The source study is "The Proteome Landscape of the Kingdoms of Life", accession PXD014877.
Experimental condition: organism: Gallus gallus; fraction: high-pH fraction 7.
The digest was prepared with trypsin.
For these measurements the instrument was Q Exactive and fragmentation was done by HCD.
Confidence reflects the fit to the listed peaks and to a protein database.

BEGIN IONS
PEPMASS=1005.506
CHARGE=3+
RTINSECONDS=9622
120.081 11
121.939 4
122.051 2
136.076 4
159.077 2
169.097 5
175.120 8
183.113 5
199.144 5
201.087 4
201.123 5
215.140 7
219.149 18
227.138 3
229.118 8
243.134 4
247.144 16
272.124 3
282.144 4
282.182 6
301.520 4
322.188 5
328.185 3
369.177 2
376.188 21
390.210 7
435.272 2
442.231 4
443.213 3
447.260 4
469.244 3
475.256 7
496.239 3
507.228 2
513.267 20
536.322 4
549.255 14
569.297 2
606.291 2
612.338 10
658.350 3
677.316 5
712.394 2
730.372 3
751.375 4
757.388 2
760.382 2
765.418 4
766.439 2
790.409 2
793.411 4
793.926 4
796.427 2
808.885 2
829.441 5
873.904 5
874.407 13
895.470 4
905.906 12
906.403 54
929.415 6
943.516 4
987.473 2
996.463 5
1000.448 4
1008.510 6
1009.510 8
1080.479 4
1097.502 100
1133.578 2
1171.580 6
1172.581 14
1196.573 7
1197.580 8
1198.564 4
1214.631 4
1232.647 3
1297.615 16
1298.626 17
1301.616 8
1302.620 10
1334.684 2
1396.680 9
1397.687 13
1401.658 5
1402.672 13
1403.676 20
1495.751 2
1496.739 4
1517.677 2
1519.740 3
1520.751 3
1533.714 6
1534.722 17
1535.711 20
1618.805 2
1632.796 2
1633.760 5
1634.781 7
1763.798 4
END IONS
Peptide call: EIAEAYLGK[Carboxymethyl]TVTNAVVTVPAYFNDSQR
ID confidence: likely, 70%
Precursor neutral mass: 3013.496 Da
Interpreted peaks:
m/z 120.08: imm. F
m/z 136.08: imm. Y
m/z 175.12: y1
m/z 215.14: a2
m/z 243.13: b2
m/z 272.12: int(AEA)
m/z 390.21: y3
m/z 443.21: b4
m/z 496.24: b5-H2O
m/z 549.26: y9²⁺
m/z 677.32: b6
m/z 751.38: b14-H2O²⁺
m/z 760.38: b14²⁺
m/z 790.41: b7
m/z 929.42: y7
m/z 1000.45: y8
m/z 1080.48: y9-NH3
m/z 1097.50: y9
m/z 1196.57: y10
m/z 1197.58: y10 iso1
m/z 1297.62: y11
m/z 1298.63: y11 iso1
m/z 1334.68: b12
m/z 1396.68: y12
m/z 1397.69: y12 iso1
m/z 1495.75: y13